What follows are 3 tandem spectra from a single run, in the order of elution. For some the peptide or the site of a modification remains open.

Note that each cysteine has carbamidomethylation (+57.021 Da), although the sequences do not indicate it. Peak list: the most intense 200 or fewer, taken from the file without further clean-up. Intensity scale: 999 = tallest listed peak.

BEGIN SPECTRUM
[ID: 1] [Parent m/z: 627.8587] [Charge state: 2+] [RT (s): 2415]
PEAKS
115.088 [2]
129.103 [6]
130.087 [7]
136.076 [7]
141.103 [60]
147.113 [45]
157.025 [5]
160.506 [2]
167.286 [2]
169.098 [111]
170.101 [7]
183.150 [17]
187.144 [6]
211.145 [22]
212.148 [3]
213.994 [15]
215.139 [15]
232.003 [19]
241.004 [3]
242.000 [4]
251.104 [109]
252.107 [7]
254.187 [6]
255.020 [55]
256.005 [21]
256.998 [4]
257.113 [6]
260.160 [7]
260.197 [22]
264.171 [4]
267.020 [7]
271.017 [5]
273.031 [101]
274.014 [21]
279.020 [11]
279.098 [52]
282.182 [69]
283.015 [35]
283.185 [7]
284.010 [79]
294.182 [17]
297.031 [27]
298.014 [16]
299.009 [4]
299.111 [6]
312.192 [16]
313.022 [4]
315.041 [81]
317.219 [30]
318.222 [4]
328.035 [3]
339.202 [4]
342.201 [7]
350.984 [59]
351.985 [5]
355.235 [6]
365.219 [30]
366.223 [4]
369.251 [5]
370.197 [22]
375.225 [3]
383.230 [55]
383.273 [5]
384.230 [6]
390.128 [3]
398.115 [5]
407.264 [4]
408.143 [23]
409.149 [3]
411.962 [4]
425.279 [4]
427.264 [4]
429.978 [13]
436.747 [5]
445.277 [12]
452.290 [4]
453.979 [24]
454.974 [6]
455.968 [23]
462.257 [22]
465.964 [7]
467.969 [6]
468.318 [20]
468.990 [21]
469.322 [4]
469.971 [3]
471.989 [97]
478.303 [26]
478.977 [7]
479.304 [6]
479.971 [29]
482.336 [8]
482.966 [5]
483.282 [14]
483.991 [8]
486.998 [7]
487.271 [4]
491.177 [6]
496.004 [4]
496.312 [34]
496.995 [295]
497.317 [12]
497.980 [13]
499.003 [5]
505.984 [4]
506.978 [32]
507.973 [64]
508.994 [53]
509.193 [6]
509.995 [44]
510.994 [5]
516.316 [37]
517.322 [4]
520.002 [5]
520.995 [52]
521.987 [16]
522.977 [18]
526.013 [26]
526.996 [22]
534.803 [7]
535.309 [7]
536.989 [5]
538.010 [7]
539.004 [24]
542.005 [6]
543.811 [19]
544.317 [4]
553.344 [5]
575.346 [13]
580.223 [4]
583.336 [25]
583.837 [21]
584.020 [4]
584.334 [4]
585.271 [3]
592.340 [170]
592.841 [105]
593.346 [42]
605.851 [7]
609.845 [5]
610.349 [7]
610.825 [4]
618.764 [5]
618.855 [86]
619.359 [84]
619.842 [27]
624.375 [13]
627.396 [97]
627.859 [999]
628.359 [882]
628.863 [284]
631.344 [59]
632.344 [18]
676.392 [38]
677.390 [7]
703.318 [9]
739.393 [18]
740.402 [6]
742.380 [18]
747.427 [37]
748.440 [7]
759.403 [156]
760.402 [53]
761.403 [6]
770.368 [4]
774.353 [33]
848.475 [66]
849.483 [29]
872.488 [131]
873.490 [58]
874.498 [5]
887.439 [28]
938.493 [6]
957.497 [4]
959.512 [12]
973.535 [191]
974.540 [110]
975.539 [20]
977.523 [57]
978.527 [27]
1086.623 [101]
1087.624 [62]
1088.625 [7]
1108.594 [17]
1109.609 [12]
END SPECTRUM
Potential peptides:
- APLTLQDAQGLK: 99%
PTMs: none; Precursor mass error: +3.9 ppm; Share of listed intensity explained: 65%; Observed mass: 1253.703 Da
Marked peaks:
ion	m/z
y1-H2O	129.103
y1-NH3	130.087
a2	141.103
y1	147.113
b2	169.098
b2 isotope	170.101
int. PL-CO	183.150
int. LT-CO	187.144
int. PL	211.145
int. PL isotope	212.148
int. LT	215.139
a3	254.187
y2	260.197
b3-H2O	264.171
b3	282.182
b3 isotope	283.185
int. PLT-H2O	294.182
int. PLT	312.192
y3	317.219
y3 isotope	318.222
a4	355.235
b4-H2O	365.219
b4-H2O isotope	366.223
b4	383.230
b4 isotope	384.230
int. PLTL	425.279
y8++	436.747
y4	445.277
a5	468.318
a5 isotope	469.322
b5-H2O	478.303
b5-H2O isotope	479.304
y9++	487.271
b5	496.312
b5 isotope	497.317
y5	516.316
y5 isotope	517.322
y10-H2O++	534.803
y10-H2O++ isotope	535.309
y10++	543.811
y10++ isotope	544.317
y11-H2O++	583.336
y11-H2O++ isotope	583.837
y11-H2O++ 2nd isotope	584.334
y11++	592.340
y11++ isotope	592.841
y11++ 2nd isotope	593.346
parent-H2O++	618.855
parent-H2O++ isotope	619.359
b6	624.375
parent++	627.859
parent++ isotope	628.359
parent++ 2nd isotope	628.863
y6	631.344
y6 isotope	632.344
y7-NH3	742.380
y7	759.403
y7 isotope	760.402
y7 2nd isotope	761.403
y8	872.488
y8 isotope	873.490
y8 2nd isotope	874.498
b9	938.493
y9	973.535
y9 isotope	974.540
y9 2nd isotope	975.539
y10	1086.623
y10 isotope	1087.624
y10 2nd isotope	1088.625
b11	1108.594

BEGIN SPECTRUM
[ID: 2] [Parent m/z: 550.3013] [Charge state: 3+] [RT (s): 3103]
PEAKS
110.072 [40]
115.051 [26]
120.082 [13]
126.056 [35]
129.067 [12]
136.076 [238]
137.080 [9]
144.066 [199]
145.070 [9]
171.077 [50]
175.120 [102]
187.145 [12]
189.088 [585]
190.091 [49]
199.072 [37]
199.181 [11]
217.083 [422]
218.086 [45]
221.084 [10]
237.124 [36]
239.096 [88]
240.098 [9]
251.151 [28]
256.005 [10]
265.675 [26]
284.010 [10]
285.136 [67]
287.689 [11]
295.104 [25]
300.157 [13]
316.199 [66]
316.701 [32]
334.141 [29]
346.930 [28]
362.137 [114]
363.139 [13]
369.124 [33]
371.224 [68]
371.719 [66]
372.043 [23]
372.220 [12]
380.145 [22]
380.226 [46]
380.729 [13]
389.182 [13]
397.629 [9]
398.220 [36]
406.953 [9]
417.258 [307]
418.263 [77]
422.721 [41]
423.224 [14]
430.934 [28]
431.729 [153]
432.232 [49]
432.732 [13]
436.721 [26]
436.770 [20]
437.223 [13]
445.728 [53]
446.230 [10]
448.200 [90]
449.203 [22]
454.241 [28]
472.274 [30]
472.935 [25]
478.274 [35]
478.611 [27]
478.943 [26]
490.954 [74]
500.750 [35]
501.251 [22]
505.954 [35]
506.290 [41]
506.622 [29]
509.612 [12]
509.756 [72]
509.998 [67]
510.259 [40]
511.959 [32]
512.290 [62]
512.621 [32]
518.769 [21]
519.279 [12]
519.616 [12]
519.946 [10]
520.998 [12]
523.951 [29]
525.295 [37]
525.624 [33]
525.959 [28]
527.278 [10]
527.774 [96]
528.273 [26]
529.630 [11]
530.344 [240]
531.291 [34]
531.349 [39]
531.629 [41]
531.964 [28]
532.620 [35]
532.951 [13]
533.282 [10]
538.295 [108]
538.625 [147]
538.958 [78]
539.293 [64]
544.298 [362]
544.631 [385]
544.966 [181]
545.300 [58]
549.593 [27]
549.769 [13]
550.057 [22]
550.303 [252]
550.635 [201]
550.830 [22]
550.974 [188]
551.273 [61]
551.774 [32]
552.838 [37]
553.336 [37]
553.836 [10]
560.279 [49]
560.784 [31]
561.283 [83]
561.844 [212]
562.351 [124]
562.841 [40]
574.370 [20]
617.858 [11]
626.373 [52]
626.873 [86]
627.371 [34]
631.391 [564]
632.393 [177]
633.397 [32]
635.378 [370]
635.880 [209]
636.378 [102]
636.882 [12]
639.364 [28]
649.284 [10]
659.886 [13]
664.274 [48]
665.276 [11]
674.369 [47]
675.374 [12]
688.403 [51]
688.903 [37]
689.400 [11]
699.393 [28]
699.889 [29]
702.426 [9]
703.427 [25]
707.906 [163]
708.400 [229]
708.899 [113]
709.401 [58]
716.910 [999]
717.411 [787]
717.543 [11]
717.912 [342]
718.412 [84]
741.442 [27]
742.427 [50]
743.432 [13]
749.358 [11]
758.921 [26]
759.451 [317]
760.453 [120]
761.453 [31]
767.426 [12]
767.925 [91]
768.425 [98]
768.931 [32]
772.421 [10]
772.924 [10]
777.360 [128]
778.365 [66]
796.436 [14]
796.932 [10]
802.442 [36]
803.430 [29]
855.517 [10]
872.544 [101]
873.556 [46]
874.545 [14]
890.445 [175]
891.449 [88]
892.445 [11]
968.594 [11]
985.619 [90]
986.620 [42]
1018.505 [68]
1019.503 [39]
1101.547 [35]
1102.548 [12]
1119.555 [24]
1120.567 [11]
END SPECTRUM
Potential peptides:
- DTYFHLLQTLKR(+0.98)L: 35%
- DTYFHLLQ(+0.98)TLKRL: 30%
Observed mass: 1647.882 Da
Marked peaks for the first candidate:
ion	m/z
imm(H)	110.072
imm(F)	120.082
imm(Y)	136.076
imm(Y) isotope	137.080
a2	189.088
a2 isotope	190.091
b2-H2O	199.072
b2	217.083
b2 isotope	218.086
int. HL	251.151
int. FH	285.136
b3-H2O	362.137
b3-H2O isotope	363.139
b3	380.145
b6++	389.182
int. FHL	398.220
b7-H2O++	436.721
b7-H2O++ isotope	437.223
b7++	445.728
b7++ isotope	446.230
int. YFH	448.200
int. YFH isotope	449.203
b8-H2O++	500.750
b8-H2O++ isotope	501.251
b8++	509.756
b8++ isotope	510.259
parent-H2O+++	544.298
parent-H2O+++ isotope	544.631
parent-H2O+++ 2nd isotope	544.966
parent-H2O+++ 3rd isotope	545.300
b9++	560.279
b9++ isotope	560.784
int. YFHL	561.283
y10-NH3++	626.873
y10-NH3++ isotope	627.371
b5	664.274
b5 isotope	665.276
y11-H2O++	707.906
y11-NH3++	708.400
y11-NH3++ isotope	708.899
y11-NH3++ 2nd isotope	709.401
y11++	716.910
y11++ isotope	717.411
y11++ 2nd isotope	717.912
y11++ 3rd isotope	718.412
y12-NH3++	758.921
b6	777.360
b6 isotope	778.365
b7	890.445
b7 isotope	891.449
b7 2nd isotope	892.445
b8	1018.505
b8 isotope	1019.503
b9-H2O	1101.547
b9-H2O isotope	1102.548
b9	1119.555
b9 isotope	1120.567

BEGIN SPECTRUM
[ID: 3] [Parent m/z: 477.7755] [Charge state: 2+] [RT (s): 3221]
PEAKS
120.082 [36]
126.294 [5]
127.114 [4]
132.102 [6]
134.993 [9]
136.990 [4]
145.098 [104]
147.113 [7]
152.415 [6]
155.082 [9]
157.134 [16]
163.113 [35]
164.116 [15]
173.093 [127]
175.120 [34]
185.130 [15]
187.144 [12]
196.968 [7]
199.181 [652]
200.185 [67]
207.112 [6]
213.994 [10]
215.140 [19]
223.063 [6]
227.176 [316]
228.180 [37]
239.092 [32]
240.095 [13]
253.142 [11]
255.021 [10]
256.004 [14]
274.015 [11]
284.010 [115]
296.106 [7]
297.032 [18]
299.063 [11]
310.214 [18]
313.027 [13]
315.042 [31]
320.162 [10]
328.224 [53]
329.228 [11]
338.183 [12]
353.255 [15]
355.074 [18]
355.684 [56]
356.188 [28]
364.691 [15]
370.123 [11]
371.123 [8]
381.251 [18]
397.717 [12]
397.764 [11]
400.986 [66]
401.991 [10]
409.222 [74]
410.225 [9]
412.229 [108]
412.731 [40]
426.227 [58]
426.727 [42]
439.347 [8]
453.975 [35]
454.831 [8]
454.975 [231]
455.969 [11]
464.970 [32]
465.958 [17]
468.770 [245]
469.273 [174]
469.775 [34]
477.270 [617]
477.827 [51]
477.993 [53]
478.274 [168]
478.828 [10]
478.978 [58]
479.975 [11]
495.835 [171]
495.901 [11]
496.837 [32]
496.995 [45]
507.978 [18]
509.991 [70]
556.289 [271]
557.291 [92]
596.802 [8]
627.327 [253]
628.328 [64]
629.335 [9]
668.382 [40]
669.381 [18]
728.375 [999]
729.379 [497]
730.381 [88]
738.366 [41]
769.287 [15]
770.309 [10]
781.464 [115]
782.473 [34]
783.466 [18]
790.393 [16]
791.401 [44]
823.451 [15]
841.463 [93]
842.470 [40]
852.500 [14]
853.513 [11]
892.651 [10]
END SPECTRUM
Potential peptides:
- LLTAFAYR: 99%
PTMs: none; Precursor mass error: +3.1 ppm; Share of listed intensity explained: 63%; Observed mass: 953.536 Da
Marked peaks:
ion	m/z
imm(F)	120.082
int. TA-CO	145.098
int. TA-H2O	155.082
int. TA	173.093
y1	175.120
int. LT-CO	187.144
a2	199.181
a2 isotope	200.185
int. LT	215.140
b2	227.176
b2 isotope	228.180
b3-H2O	310.214
int. TAF	320.162
b3	328.224
b3 isotope	329.228
y2	338.183
y6-H2O++	355.684
y6-H2O++ isotope	356.188
y6++	364.691
b4-H2O	381.251
y3	409.222
y3 isotope	410.225
y7-H2O++	412.229
y7-H2O++ isotope	412.731
parent-H2O++	468.770
parent-H2O++ isotope	469.273
parent-H2O++ 2nd isotope	469.775
y4	556.289
y4 isotope	557.291
y5	627.327
y5 isotope	628.328
y5 2nd isotope	629.335
y6	728.375
y6 isotope	729.379
y6 2nd isotope	730.381
y7-H2O	823.451
y7	841.463
y7 isotope	842.470

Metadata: Origin (species): Homo sapiens. How were the ions fragmented? By HCD.